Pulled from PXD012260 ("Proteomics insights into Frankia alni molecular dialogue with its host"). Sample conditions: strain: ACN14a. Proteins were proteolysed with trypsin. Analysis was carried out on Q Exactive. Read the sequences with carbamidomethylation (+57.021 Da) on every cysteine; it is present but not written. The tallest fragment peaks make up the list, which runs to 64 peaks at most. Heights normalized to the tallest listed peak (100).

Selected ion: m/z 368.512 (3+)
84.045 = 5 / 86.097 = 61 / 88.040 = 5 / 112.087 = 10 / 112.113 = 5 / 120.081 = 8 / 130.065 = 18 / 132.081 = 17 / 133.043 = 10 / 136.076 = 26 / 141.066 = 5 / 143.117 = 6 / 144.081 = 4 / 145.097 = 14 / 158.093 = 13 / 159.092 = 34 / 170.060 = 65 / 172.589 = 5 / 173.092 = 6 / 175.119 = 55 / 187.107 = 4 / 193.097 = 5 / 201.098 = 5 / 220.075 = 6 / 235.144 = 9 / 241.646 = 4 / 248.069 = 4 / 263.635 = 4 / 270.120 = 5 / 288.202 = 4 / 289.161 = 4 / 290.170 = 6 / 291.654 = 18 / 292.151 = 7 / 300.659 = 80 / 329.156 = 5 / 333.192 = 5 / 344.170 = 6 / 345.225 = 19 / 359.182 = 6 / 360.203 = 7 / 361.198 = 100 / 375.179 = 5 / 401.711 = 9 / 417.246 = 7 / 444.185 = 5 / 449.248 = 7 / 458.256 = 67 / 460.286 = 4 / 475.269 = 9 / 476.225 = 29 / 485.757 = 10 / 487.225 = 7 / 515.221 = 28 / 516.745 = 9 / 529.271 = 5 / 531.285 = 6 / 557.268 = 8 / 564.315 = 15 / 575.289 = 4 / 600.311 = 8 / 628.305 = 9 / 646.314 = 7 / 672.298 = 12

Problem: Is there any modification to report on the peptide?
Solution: Modifications to report: none.

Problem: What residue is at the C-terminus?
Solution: Arginine (R).

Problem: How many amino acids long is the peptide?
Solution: Peptide length = 9 residues.

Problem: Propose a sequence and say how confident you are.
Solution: ADRDGLDWR (0.99)

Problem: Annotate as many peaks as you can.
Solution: 175.12 (y_1), 361.20 (y_2), 476.23 (y_3), 516.75 (y_8^2+), 515.22 (b_5), 628.31 (b_6), 158.09 (y_1-17), 344.17 (y_2-17), 172.59 (y_2-17^2+), 487.23 (a_5), 600.31 (a_6), 329.16 (int RDG), 444.19 (int DRDG), 86.10 (imm(L/I)), 88.04 (imm(D)), 112.09 (imm(R-17)), 159.09 (imm(W))

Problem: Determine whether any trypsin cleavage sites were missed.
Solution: 1, on the C-terminal side of R3.

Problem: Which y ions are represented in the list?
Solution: y1, y2, y3 and y8.

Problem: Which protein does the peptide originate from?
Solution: L-cysteine:1D-myo-inositol 2-amino-2-deoxy-alpha-D-glucopyranoside ligase (mshC, Q0RLV2), residues 65 to 73.

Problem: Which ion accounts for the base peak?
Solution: The signal at m/z 361.198 is annotated y_2: the last 2 residues (WR), charge 1+.